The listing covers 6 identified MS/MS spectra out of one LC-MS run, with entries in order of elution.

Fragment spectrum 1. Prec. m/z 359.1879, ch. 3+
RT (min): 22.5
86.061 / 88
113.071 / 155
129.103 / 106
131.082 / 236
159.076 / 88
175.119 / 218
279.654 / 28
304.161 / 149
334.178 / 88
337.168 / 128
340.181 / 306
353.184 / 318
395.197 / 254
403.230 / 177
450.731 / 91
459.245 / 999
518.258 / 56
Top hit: GTKRDDVER (almost certain, 99%)
Precursor error: +0.1 ppm; Share of listed intensity explained: 87%; Measured neutral mass: 1074.542 Da
Peaks accounted for: {"131.082": "a2", "159.076": "b2", "175.119": "y1", "279.654": "b5²⁺", "304.161": "y2", "337.168": "b6²⁺", "340.181": "y8³⁺", "353.184": "prec-H2O³⁺", "395.197": "y6²⁺", "403.230": "y3", "450.731": "y7-NH3²⁺", "459.245": "y7²⁺", "518.258": "y4"}

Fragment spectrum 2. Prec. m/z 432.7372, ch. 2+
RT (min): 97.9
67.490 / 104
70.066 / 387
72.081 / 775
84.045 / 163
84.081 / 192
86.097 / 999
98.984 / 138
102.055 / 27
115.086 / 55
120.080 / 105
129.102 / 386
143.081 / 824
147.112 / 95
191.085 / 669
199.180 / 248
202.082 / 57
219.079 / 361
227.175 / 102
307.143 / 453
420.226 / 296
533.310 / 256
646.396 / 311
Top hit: SMIIIC[Carbamidomethyl]K (almost certain, 99%)
Precursor error: -1.2 ppm; Share of listed intensity explained: 62%; Protein match: Lipoprotein (PP_5504, A0A140FW60); Position in protein: 87-93; Species: Pseudomonas putida; Measured neutral mass: 863.460 Da
Peaks accounted for: {"84.081": "K-NH3 immonium", "86.097": "L/I immonium", "129.102": "y1-H2O", "147.112": "y1", "191.085": "a2", "199.180": "internal II-CO", "219.079": "b2", "227.175": "internal II", "307.143": "y2", "420.226": "y3", "533.310": "y4", "646.396": "y5"}

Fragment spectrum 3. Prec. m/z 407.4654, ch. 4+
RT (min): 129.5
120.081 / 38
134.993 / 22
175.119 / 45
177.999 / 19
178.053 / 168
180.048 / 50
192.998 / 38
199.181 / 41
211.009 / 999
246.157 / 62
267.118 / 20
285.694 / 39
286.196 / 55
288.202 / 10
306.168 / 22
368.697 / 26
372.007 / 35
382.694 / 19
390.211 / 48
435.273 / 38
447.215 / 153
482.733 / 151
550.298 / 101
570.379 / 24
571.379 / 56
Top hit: HGGRENLEAIDFIR (highly likely, 95%)
Precursor error: +3.1 ppm; Share of listed intensity explained: 24%; Protein match: 1,4-alpha-glucan branching enzyme GlgB (glgB, Q88FN1); Position in protein: 439-452; Species: Pseudomonas putida; Measured neutral mass: 1625.832 Da
Peaks accounted for: {"120.081": "F immonium", "175.119": "y1", "288.202": "y2", "382.694": "b7²⁺", "435.273": "y3", "447.215": "b8²⁺", "482.733": "b9²⁺", "550.298": "y4"}

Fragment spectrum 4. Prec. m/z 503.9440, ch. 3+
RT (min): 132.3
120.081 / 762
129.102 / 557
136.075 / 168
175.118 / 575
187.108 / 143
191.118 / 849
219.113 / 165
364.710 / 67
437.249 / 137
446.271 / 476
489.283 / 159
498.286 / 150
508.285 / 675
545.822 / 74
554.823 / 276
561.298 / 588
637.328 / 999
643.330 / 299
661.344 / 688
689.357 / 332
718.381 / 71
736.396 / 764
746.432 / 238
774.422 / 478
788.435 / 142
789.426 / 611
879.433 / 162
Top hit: RFAAGGTIVEAYVR (highly likely, 90%)
Precursor error: +0.1 ppm; Share of listed intensity explained: 65%; Protein match: HIRAN domain-containing protein (PP_3897, Q88G29); Position in protein: 90-103; Species: Pseudomonas putida; Measured neutral mass: 1508.810 Da
Peaks accounted for: {"120.081": "F immonium", "136.075": "Y immonium", "175.118": "y1", "191.118": "internal FA-CO", "219.113": "internal FA", "437.249": "y3", "508.285": "y4", "637.328": "y5", "643.330": "b7-H2O", "661.344": "b7", "718.381": "y6-H2O", "736.396": "y6", "746.432": "a8", "774.422": "b8"}

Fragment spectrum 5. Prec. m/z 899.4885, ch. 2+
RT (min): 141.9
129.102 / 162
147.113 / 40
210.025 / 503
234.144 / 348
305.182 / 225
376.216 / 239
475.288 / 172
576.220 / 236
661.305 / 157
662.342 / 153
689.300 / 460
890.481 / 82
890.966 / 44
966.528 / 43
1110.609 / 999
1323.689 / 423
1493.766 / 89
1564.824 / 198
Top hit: RVTPAVNLDELDVAASK (highly likely, 90%)
Precursor error: -0.4 ppm; Share of listed intensity explained: 47%; Protein match: SH3b domain-containing protein (PP_1245, Q88NG4); Position in protein: 224-240; Species: Pseudomonas putida; Measured neutral mass: 1796.962 Da
Peaks accounted for: {"129.102": "y1-H2O", "147.113": "y1", "234.144": "y2", "305.182": "y3", "376.216": "y4", "475.288": "y5", "662.342": "b12²⁺", "890.481": "prec-H2O²⁺", "890.966": "prec-NH3²⁺", "966.528": "b9", "1323.689": "b12", "1564.824": "b15"}

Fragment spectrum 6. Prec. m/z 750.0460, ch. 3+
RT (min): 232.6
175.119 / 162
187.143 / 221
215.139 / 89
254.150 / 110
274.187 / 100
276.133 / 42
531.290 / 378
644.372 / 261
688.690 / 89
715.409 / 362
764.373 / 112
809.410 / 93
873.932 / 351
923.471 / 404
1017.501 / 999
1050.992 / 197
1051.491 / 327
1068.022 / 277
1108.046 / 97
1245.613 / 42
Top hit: LTGMVEQMRQDMIALGAEVR (almost certain, 99%)
Precursor error: -0.5 ppm; Share of listed intensity explained: 72%; Protein match: FAD-dependent protein C-terminal domain-containing protein (PP_1134, Q88NS1); Position in protein: 209-228; Species: Pseudomonas putida; Measured neutral mass: 2247.116 Da
Peaks accounted for: {"175.119": "y1", "187.143": "a2", "215.139": "b2", "254.150": "b3-H2O", "274.187": "y2", "531.290": "y5", "644.372": "y6", "715.409": "y7", "809.410": "y14²⁺", "873.932": "y15²⁺", "1017.501": "y18²⁺", "1068.022": "y19²⁺"}

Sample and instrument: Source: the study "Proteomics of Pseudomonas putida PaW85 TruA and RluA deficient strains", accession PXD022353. Sample source (organism): Pseudomonas putida KT2440. The study asks how loss of the tRNA pseudouridine synthases TruA or RluA changes the proteome of Pseudomonas putida, in relation to an elevated mutation frequency. Wild-type, truA deletion and rluA deletion strains were grown in three independent cultures each to mid-log phase and compared by label-free whole-cell proteomics. Recorded for this sample: strain: PaW85 (KT2440 isogenic); material: whole cells; genotype: rluA deletion; medium: M9 glucose + casamino acids; time: mid-log phase. Enzyme: trypsin. Recorded on LTQ Orbitrap XL.